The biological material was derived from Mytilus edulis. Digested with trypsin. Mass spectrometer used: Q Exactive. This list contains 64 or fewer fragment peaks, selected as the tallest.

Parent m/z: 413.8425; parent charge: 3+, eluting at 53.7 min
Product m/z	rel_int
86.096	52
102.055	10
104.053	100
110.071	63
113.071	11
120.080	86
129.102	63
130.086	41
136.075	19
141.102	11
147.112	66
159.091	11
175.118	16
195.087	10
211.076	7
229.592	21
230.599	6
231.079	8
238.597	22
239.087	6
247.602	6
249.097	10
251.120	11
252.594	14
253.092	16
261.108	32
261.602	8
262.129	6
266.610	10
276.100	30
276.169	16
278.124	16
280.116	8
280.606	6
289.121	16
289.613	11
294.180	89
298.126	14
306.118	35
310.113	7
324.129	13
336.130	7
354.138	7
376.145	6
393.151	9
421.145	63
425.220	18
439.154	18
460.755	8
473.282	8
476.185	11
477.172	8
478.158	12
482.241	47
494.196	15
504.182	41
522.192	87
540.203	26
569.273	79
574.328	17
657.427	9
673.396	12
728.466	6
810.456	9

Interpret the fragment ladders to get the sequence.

The neutral mass calculated from the precursor m/z 413.8425 and charge 3+ is 1238.506 Da.

y-ion series, C-terminus onward, starting at 19.018 (water plus a proton):
y1 147.112: +128.094 = K
y2 294.180: +147.068 = F
y3 425.220: +131.040 = M
y4 482.241: +57.021 = G
y5 569.273: +87.032 = S
Remaining mass between the last y ion and MH+: 670.24 = a gap that this step does not resolve

b series (read from the N-terminus; start 1.007, a proton):
b 324.129: +323.122 = a gap that fits H + W (order open)
b 439.154: +115.025 = D
b 540.203: +101.049 = T

The complement of y 569.273 lies 131.04 from b 540.203: M

These singly charged ions give only part of the sequence: [323.122]DTMSGMFK.

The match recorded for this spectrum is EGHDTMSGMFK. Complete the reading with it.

The gap of 323.122 is EGH, calculated 323.123.
Whole peptide: calculated 1238.506 Da, measured 1238.506.

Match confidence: 0.99
Ion assignments: 104.053 -> M immonium, 294.180 -> y2, 522.192 -> b5-H2O, 120.080 -> F immonium, 569.273 -> y5, 147.112 -> y1, 129.102 -> y1-H2O, 110.071 -> H immonium, 421.145 -> b4-H2O, 482.241 -> y4, 130.086 -> y1-NH3, 306.118 -> b3-H2O, 276.100 -> int. MSG, 540.203 -> b5, 425.220 -> y3, 439.154 -> b4, 253.092 -> int. HD, 276.169 -> y2-H2O, 324.129 -> b3, 102.055 -> a1, 195.087 -> int. GH, 261.602 -> b5-H2O++, 211.076 -> b4-H2O++, 310.113 -> int. GHD, 354.138 -> int. HDT, 336.130 -> int. HDT-H2O